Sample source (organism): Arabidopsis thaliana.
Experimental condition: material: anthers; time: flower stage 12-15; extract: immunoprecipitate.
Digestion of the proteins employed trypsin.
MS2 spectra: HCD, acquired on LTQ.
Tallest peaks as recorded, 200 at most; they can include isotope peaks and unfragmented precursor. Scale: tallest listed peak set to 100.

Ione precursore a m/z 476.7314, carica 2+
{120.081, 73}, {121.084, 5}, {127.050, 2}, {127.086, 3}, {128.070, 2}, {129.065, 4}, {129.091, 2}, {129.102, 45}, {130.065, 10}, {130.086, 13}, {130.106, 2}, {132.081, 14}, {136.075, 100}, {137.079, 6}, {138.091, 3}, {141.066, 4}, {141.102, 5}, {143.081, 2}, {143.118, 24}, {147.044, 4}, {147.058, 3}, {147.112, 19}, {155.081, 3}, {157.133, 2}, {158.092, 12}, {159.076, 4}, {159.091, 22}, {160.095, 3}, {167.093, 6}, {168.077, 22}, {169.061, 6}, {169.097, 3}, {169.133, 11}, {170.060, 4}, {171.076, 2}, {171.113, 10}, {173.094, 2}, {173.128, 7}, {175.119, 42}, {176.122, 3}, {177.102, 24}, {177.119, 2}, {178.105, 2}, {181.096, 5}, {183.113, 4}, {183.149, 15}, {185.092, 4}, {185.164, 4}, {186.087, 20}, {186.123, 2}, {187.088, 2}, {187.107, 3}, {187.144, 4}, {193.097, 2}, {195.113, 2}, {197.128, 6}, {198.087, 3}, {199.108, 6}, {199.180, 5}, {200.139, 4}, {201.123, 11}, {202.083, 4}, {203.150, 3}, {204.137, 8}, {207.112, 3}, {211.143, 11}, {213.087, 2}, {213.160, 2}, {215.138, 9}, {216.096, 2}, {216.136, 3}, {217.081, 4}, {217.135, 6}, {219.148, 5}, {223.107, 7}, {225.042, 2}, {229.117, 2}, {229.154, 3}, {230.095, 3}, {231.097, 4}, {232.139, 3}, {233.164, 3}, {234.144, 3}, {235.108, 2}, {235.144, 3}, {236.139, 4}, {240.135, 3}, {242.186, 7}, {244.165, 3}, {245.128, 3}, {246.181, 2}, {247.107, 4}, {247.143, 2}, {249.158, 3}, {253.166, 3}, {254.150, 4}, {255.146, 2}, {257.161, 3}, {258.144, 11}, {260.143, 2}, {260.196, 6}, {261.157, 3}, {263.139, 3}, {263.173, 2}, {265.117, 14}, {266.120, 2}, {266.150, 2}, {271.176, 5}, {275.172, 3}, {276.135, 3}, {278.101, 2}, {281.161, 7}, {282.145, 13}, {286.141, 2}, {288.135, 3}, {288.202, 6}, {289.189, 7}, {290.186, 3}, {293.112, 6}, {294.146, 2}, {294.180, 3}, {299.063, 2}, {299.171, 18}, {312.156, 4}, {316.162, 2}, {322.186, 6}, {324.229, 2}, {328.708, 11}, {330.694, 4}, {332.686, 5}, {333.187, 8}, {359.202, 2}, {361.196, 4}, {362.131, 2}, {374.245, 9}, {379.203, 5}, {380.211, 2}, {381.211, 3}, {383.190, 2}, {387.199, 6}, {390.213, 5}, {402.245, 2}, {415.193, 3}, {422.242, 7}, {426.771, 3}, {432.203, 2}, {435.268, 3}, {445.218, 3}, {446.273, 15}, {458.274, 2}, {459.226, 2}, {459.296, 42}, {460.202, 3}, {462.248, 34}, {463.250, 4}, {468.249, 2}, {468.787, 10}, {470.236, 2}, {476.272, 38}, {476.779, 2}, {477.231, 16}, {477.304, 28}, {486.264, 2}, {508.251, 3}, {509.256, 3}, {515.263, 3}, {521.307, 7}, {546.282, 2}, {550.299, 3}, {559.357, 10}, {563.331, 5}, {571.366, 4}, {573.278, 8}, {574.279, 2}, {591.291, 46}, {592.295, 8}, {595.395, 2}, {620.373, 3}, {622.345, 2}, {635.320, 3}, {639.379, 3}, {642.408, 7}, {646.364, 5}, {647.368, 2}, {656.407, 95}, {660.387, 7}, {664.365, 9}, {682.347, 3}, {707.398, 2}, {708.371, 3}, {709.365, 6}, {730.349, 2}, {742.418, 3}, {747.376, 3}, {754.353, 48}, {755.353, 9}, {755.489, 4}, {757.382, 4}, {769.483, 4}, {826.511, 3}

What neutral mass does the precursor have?
The neutral mass is 951.448 Da, from (m/z − 1.00728) × 2.

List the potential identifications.
1. TPYEC(+71.04)LR (90%)

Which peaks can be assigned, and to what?
ion	m/z
Imm-Y	136.075
Imm-Y isotope	137.079
y1-NH3+	158.092
a2+	171.113
y1+	175.119
y1+ isotope	176.122
b2-H2O+	181.096
b2+	199.108
y2-NH3+	271.176
y2+	288.202
y3-NH3+	445.218
y3+	462.248
y3+ isotope	463.250
y4-H2O+	573.278
y4-H2O+ isotope	574.279
y4+	591.291
y4+ isotope	592.295
y5+	754.353
y5+ isotope	755.353